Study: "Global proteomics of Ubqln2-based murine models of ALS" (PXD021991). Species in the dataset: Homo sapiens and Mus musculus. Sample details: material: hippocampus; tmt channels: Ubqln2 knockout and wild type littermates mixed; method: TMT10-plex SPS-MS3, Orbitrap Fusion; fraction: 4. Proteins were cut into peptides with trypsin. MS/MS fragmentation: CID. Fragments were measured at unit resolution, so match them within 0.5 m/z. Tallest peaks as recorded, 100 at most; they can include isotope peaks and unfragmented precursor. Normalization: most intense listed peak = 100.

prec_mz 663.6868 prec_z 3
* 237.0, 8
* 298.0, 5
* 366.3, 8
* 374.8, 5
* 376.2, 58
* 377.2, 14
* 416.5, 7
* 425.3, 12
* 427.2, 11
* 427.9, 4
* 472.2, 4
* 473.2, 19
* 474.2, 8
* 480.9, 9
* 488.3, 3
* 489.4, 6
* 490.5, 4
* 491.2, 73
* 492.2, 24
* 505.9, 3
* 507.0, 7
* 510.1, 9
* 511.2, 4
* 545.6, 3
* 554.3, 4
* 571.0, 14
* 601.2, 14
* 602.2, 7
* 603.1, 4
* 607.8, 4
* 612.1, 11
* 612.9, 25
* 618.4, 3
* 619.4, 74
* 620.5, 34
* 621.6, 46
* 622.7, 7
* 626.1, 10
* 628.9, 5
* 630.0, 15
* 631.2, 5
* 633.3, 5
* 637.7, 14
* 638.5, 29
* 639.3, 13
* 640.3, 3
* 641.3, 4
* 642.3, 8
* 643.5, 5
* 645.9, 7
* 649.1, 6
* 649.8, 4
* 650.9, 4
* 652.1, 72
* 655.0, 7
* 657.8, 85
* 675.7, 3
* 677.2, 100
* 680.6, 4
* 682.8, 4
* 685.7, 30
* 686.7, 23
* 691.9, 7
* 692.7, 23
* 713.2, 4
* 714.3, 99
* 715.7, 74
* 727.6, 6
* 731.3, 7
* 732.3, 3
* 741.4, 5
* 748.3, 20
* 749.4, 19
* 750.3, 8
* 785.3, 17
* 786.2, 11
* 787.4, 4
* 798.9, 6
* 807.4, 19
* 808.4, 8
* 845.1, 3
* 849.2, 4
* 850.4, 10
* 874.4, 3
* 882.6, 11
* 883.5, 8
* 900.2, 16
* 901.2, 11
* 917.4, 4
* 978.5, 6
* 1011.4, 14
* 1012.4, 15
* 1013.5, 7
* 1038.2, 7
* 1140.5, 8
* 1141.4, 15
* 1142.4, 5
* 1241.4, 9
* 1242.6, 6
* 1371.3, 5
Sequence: [TMT6plex]-EELLPAEETEQDK[TMT6plex] [99%]
Modifications: a TMT 6/10/11-plex tag on the N-terminus and a TMT 6/10/11-plex tag on K13 | Monoisotopic mass: 1988.0356 Da | Precursor error: +1.5 ppm | Intensity explained: 47% | Bond coverage: 10 of 12 | Protein: Inositol 1,4,5-trisphosphate-gated calcium channel ITPR1 (Itpr1, P11881) | Position in protein: 2511-2523 | Taxon: Mus musculus | Order taken from the database: E1-E2, P5-A6
Annotation: b4 (714.3), precursor-H2O+++ (657.8), y3 (619.4), y2 (491.2), y1 (376.2), b9++ (621.6), y3 isotope (620.5), b10++ or y10-H2O++ (685.7), y9++ (638.5), y2 isotope (492.2), y4 (748.3), b12++ (807.4), y2-H2O (473.2), b3 (601.2), y1 isotope (377.2), b7 (1011.4), b8++ (571.0), y5++ (425.3), y6-H2O++ (480.9), b8 (1140.5), b3 isotope (602.2), y4-NH3 (731.3), y6 (978.5), y7++ (554.3), b2 (488.3), y4-NH3 isotope (732.3)